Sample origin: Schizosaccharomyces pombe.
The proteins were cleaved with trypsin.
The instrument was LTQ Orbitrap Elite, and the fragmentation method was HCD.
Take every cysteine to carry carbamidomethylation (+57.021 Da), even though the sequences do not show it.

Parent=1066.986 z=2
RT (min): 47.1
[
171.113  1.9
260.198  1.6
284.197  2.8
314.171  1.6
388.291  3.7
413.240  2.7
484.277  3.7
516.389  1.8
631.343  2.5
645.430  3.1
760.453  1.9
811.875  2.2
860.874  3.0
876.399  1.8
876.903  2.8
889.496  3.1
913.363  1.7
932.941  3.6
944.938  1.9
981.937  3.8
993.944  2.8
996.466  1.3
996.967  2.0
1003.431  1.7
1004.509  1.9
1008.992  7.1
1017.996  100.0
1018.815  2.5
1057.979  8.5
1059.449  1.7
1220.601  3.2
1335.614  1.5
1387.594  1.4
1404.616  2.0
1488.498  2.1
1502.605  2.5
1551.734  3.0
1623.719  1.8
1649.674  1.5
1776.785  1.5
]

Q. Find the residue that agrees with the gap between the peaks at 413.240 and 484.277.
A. The match is alanine (A): gap 71.037, residue mass 71.037.

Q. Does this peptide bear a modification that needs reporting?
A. Yes, specifically phosphorylation on S7.

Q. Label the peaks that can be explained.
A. [(171.113, "b2"), (260.198, "y2"), (284.197, "b3"), (314.171, "internal-LEA"), (388.291, "y3"), (413.240, "b4"), (484.277, "b5"), (516.389, "y4"), (631.343, "b6"), (645.430, "y5"), (760.453, "y6"), (811.875, "y14-H3PO4^2+"), (860.874, "y14^2+"), (876.399, "y15-H3PO4^2+"), (876.903, "y15-H3PO4^2+ isotope"), (889.496, "y7"), (913.363, "b8"), (932.941, "y16-H3PO4^2+"), (944.938, "b17-H3PO4^2+"), (981.937, "y16^2+"), (993.944, "b17^2+"), (1004.509, "y8"), (1017.996, "prec-H3PO4^2+"), (1057.979, "prec-H2O^2+"), (1220.601, "y10"), (1335.614, "y11"), (1502.605, "y12"), (1551.734, "y13-H3PO4"), (1649.674, "y13")]

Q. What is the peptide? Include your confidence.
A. AVLEAFS[+79.9663]DSEDEDEKKLK
Posterior probability: 98%
Competing matches: n/a

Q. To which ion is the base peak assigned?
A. mz=1017.996; ion=prec-H3PO4^2+; description=the whole peptide after loss of phosphoric acid

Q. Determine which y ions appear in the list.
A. y2, y3, y4, y5, y6, y7, y8, y10, y11, y12, y13, y14 and y16.

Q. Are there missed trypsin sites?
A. The missed-cleavage count is 2, with no cut after K15 and K16.